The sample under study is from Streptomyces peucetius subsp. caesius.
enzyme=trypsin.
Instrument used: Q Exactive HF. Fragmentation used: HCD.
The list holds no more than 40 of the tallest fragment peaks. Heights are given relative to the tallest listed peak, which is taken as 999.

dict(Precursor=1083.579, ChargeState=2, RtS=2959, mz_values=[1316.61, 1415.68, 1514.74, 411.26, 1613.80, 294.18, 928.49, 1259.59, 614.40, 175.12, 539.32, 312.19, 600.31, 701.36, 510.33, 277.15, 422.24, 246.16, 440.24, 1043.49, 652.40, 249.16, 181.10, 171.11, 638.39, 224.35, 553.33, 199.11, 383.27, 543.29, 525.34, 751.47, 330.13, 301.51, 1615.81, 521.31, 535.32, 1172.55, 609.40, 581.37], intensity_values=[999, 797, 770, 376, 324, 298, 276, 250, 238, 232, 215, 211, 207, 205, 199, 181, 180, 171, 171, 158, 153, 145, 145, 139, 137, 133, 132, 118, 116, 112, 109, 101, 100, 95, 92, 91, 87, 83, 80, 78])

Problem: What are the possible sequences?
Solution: IGAPTLVVVGSEDQVTGPAEAR, 0.99

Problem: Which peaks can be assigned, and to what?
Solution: 171.11: b2; 175.12: y1; 181.10: int PT-H2O; 199.11: int PT; 246.16: y2; 294.18: int PTL-H2O; 312.19: int PTL; 411.26: int PTLV; 422.24: b5-H2O; 440.24: b5; 510.33: int PTLVV; 525.34: a6; 535.32: b6-H2O; 543.29: y5; 553.33: b6; 600.31: y6; 609.40: int PTLVVV; 652.40: b7; 701.36: y7; 751.47: b8; 928.49: y9; 1043.49: y10; 1172.55: y11; 1259.59: y12; 1316.61: y13; 1415.68: y14; 1514.74: y15; 1613.80: y16

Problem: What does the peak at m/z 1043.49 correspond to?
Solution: mz=1043.49; ion=y10; description=the last 10 residues (DQVTGPAEAR), charge 1+

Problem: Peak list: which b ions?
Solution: b2, b5, b6, b7 and b8.

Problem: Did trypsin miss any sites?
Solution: Missed sites: 0.